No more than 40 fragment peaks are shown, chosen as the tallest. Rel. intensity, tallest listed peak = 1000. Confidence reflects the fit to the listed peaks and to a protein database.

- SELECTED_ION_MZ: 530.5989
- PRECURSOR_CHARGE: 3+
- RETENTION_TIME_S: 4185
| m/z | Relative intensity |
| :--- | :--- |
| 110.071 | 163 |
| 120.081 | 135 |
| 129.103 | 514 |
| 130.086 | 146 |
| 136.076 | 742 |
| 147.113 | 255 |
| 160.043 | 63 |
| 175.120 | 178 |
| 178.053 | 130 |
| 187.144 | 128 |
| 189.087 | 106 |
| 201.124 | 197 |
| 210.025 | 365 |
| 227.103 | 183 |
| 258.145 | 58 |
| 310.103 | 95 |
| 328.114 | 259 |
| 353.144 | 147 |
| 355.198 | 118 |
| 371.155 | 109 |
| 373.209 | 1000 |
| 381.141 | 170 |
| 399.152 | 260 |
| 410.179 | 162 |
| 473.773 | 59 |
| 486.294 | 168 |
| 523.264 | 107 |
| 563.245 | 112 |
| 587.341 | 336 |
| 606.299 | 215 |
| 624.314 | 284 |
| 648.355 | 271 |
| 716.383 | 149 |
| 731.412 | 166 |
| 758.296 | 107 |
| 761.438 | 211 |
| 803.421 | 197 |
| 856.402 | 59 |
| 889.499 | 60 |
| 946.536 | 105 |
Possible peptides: {"SNAHLTYSETLPEK": 0.99}
Mods: none
Calculated mass: 1588.7733 Da
Intensity explained: 59%
Bonds covered: 9 of 13
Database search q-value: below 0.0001
Taxon: Drosophila melanogaster
Ions assigned: 110.071 = Imm-H; 129.103 = y1-H2O; 130.086 = y1-NH3; 136.076 = Imm-Y; 147.113 = y1; 227.103 = internal PE; 258.145 = y2-H2O; 355.198 = y3-H2O; 373.209 = y3; 410.179 = b4; 486.294 = y4; 523.264 = b5; 587.341 = y5; 606.299 = b6-H2O; 624.314 = b6; 716.383 = y6; 803.421 = y7; 856.402 = b8-H2O

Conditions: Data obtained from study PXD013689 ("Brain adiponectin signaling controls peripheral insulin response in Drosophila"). Organism(s): Drosophila melanogaster. Conditions of this sample: material: whole larvae lysate; extract: anti-Myc immunoprecipitation. Digest: trypsin. The instrument in this experiment was Q Exactive.